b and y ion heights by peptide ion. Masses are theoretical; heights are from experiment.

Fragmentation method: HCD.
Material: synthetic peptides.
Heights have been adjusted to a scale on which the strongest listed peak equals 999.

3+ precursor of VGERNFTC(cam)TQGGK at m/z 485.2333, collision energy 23
147.113 , 16 (y1)
157.097 , 45 (b2)
204.134 , 8 (y2)
245.635 , 19 (y5++)
261.156 , 42 (y3)
278.646 , 7 (b5++)
325.650 , 60 (y6++)
352.180 , 45 (b6++)
376.174 , 38 (y7++)
389.214 , 98 (y4)
402.704 , 126 (b7++)
442.241 , 4 (b4)
449.708 , 17 (y8++)
482.719 , 60 (b8++)
490.262 , 173 (y5)
533.243 , 13 (b9++)
556.284 , 25 (b5)
584.780 , 36 (y10++)
597.272 , 17 (b10++)
649.301 , 210 (y11++)
650.293 , 425 (y6)
654.294 , 11 (b12++)
677.812 , 999 (y12++)
703.352 , 58 (b6)
751.340 , 88 (y7)
804.400 , 37 (b7)
964.431 , 7 (b8)

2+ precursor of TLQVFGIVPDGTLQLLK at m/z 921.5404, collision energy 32
147.113 , 21 (y1)
215.139 , 155 (b2)
260.197 , 24 (y2)
343.198 , 504 (b3)
373.281 , 30 (y3)
442.266 , 182 (b4)
444.263 , 6 (y8++)
492.790 , 15 (y9++)
501.340 , 59 (y4)
542.324 , 7 (y10++)
589.334 , 34 (b5)
614.424 , 25 (y5)
646.356 , 92 (b6)
700.911 , 5 (y13++)
715.471 , 18 (y6)
759.440 , 84 (b7)
772.493 , 236 (y7)
814.475 , 5 (y15++)
858.508 , 28 (b8)
887.520 , 173 (y8)
955.561 , 5 (b9)
984.572 , 999 (y9)
1083.641 , 187 (y10)
1196.725 , 40 (y11)
1253.746 , 189 (y12)
1400.815 , 149 (y13)
1499.883 , 37 (y14)

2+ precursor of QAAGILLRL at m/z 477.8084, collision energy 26
132.102 , 18 (y1)
200.103 , 191 (b2)
257.689 , 12 (y4++)
271.140 , 81 (b3)
288.203 , 122 (y2)
314.231 , 41 (y5++)
328.162 , 19 (b4)
342.742 , 12 (y6++)
378.261 , 31 (y7++)
401.287 , 332 (y3)
412.261 , 144 (b8++)
413.779 , 3 (y8++)
441.246 , 15 (b5)
514.371 , 999 (y4)
554.330 , 3 (b6)
627.455 , 125 (y5)
684.477 , 333 (y6)
755.514 , 431 (y7)
823.515 , 2 (b8)
826.551 , 76 (y8)

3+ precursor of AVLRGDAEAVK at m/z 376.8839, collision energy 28
147.113 , 257 (y1)
159.113 , 1 (y3++)
171.113 , 131 (b2)
220.653 , 3 (b4++)
246.181 , 77 (y2)
284.197 , 1 (b3)
306.677 , 2 (b6++)
317.218 , 66 (y3)
342.195 , 1 (b7++)
406.717 , 9 (b8++)
423.227 , 44 (y8++)
440.298 , 1 (b4)
442.235 , 40 (b9++)
446.261 , 11 (y4)
479.769 , 999 (y9++)
497.319 , 1 (b5)
517.298 , 21 (y5)
529.304 , 205 (y10++)
612.346 , 14 (b6)
632.325 , 1 (y6)
683.383 , 8 (b7)
689.346 , 11 (y7)
812.426 , 98 (b8)

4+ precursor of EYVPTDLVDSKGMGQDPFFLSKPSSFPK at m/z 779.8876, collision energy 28
147.113 , 65 (y1)
244.166 , 418 (y2)
293.113 , 999 (b2)
392.182 , 131 (b3)
495.785 , 61 (y9++)
569.319 , 146 (y10++)
662.351 , 442 (y6)
666.677 , 51 (y18+++)
691.379 , 668 (y12++)
695.687 , 69 (y19+++)
734.030 , 44 (y20+++)
767.052 , 42 (y21+++)
790.446 , 114 (y7)
804.747 , 71 (y22+++)
812.922 , 63 (y14++)
819.067 , 48 (b22+++)
841.433 , 137 (y15++)
843.089 , 128 (y23+++)
851.417 , 49 (b23+++)
868.396 , 100 (b16++)
876.772 , 161 (y24+++)
877.478 , 613 (y8)
880.428 , 110 (b24+++)
909.123 , 695 (y25+++)
917.461 , 49 (b8)
935.464 , 362 (y17++)
942.146 , 70 (y26+++)
958.462 , 46 (b26+++)
990.562 , 232 (y9)
999.511 , 72 (y18++)
1032.488 , 61 (b9)
1043.027 , 106 (y19++)
1100.541 , 243 (y20++)
1137.630 , 125 (y10)
1150.075 , 121 (y21++)
1206.617 , 42 (y22++)
1264.130 , 55 (y23++)
1284.699 , 54 (y11)
1314.654 , 75 (y24++)
1381.751 , 151 (y12)

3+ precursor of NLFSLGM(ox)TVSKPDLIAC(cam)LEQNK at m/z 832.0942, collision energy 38
147.113 , 349 (y1)
228.134 , 999 (b2)
261.156 , 474 (y2)
375.203 , 532 (b3)
389.214 , 198 (y3)
462.235 , 99 (b4)
518.257 , 257 (y4)
631.341 , 148 (y5)
632.340 , 80 (b6)
791.372 , 286 (y6)
858.453 , 122 (y15++)
862.409 , 589 (y7)
975.493 , 224 (y8)
1088.577 , 184 (y9)
1203.604 , 95 (y10)
1300.657 , 796 (y11)
1428.752 , 95 (y12)
1515.784 , 217 (y13)

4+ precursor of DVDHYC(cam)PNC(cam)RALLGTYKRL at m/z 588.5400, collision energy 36
132.102 , 89 (y1)
208.653 , 35 (y3++)
215.103 , 479 (b2)
288.203 , 283 (y2)
290.184 , 470 (y4++)
330.130 , 85 (b3)
340.708 , 388 (y5++)
369.219 , 415 (y6++)
395.645 , 78 (b6++)
416.298 , 999 (y3)
425.761 , 158 (y7++)
439.841 , 65 (b10+++)
463.521 , 64 (b11+++)
467.188 , 497 (b4)
482.303 , 17 (y8++)
517.821 , 34 (y9++)
521.293 , 229 (y13+++)
574.636 , 174 (y14+++)
579.361 , 871 (y4)
595.872 , 36 (y10++)
628.991 , 79 (y15+++)
630.252 , 280 (b5)
659.259 , 295 (b10++)
674.677 , 287 (y16+++)
675.887 , 130 (y11++)
680.409 , 273 (y5)
694.777 , 691 (b11++)
713.019 , 205 (y17+++)
732.909 , 121 (y12++)
737.430 , 726 (y6)
751.319 , 711 (b12++)
781.435 , 785 (y13++)
790.282 , 220 (b6)
807.861 , 113 (b13++)
836.372 , 192 (b14++)
850.515 , 124 (y7)
861.451 , 270 (y14++)
942.982 , 293 (y15++)
963.599 , 15 (y8)
1034.636 , 16 (y9)

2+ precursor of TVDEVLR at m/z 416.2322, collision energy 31
175.119 , 114 (y1)
201.123 , 156 (b2)
288.203 , 32 (y2)
316.150 , 19 (b3)
387.271 , 83 (y3)
516.314 , 158 (y4)
631.341 , 999 (y5)
730.409 , 62 (y6)

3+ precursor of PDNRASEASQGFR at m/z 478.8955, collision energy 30
175.119 , 151 (y1)
213.087 , 72 (b2)
242.119 , 45 (b4++)
297.653 , 36 (y5++)
321.154 , 103 (b6++)
379.209 , 397 (y3)
385.675 , 247 (b7++)
421.194 , 304 (b8++)
464.710 , 77 (b9++)
507.267 , 245 (y4)
557.250 , 48 (b11++)
594.299 , 490 (y5)
611.800 , 478 (y11++)
641.300 , 84 (b6)
665.337 , 197 (y6)
669.313 , 999 (y12++)
770.343 , 192 (b7)
841.380 , 95 (b8)
881.411 , 68 (y8)

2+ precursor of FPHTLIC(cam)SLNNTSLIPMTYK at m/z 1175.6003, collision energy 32
147.113 , 39 (y1)
245.128 , 7 (b2)
310.176 , 82 (y2)
382.187 , 81 (b3)
411.224 , 155 (y3)
483.235 , 39 (b4)
542.264 , 31 (y4)
596.319 , 62 (b5)
639.317 , 999 (y5)
641.329 , 25 (y11++)
649.322 , 7 (b11++)
699.845 , 15 (b12++)
709.403 , 60 (b6)
743.361 , 9 (b13++)
752.401 , 84 (y6)
799.903 , 11 (b14++)
865.485 , 23 (y7)
869.434 , 17 (b7)
952.517 , 33 (y8)
956.466 , 15 (b8)
1053.540 , 117 (y18++)
1069.550 , 31 (b9)
1102.066 , 7 (y19++)
1167.608 , 31 (y10)
1183.593 , 11 (b10)
1281.651 , 34 (y11)
1297.636 , 19 (b11)
1394.735 , 11 (y12)
1398.683 , 9 (b12)
1481.767 , 24 (y13)
1485.715 , 10 (b13)
1598.800 , 43 (b14)
1641.797 , 41 (y14)
1711.884 , 82 (b15)
1754.882 , 29 (y15)
1867.966 , 17 (y16)
1969.013 , 10 (y17)

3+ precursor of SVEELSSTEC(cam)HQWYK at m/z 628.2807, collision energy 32
147.113 , 598 (y1)
187.108 , 999 (b2)
310.176 , 442 (y2)
316.150 , 736 (b3)
445.193 , 172 (b4)
496.255 , 282 (y3)
576.251 , 153 (y8++)
619.767 , 408 (y9++)
624.314 , 210 (y4)
663.283 , 907 (y10++)
719.825 , 707 (y11++)
761.373 , 289 (y5)
784.346 , 201 (y12++)
848.867 , 545 (y13++)
921.404 , 327 (y6)
1050.446 , 278 (y7)
1151.494 , 195 (y8)
1238.526 , 170 (y9)
1325.558 , 270 (y10)

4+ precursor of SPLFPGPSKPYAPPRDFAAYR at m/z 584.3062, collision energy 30
175.119 , 60 (y1)
185.092 , 118 (b2)
298.176 , 166 (b3)
300.156 , 23 (y7+++)
445.245 , 68 (b4)
475.242 , 63 (y12+++)
546.783 , 52 (y9++)
579.302 , 151 (y15+++)
582.301 , 63 (y10++)
598.309 , 150 (y16+++)
599.319 , 42 (b6)
630.660 , 999 (y17+++)
663.833 , 54 (y11++)
679.683 , 215 (y18+++)
696.372 , 31 (b7)
712.359 , 421 (y12++)
717.378 , 76 (y19+++)
776.407 , 45 (y13++)
783.404 , 73 (b8)
819.923 , 32 (y14++)
868.449 , 34 (y15++)
896.960 , 90 (y16++)
945.487 , 79 (y17++)

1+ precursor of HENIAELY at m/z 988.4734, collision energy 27
182.081 , 11 (y1)
267.109 , 300 (b2)
295.165 , 24 (y2)
381.152 , 387 (b3)
424.208 , 9 (y3)
494.236 , 622 (b4)
495.245 , 18 (y4)
565.273 , 561 (b5)
608.329 , 5 (y5)
694.315 , 999 (b6)
722.372 , 24 (y6)
807.400 , 837 (b7)
851.415 , 10 (y7)

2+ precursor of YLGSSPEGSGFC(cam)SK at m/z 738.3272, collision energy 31
147.113 , 38 (y1)
234.145 , 67 (y2)
277.155 , 478 (b2)
334.176 , 199 (b3)
394.175 , 190 (y3)
421.208 , 32 (b4)
484.711 , 348 (y9++)
508.240 , 23 (b5)
528.227 , 73 (y10++)
541.244 , 98 (y4)
598.265 , 189 (y5)
600.253 , 8 (y12++)
656.796 , 23 (y13++)
685.297 , 102 (y6)
734.336 , 4 (b7)
742.319 , 397 (y7)
871.361 , 123 (y8)
968.414 , 999 (y9)
1055.446 , 288 (y10)
1142.478 , 120 (y11)
1199.500 , 746 (y12)
1312.584 , 38 (y13)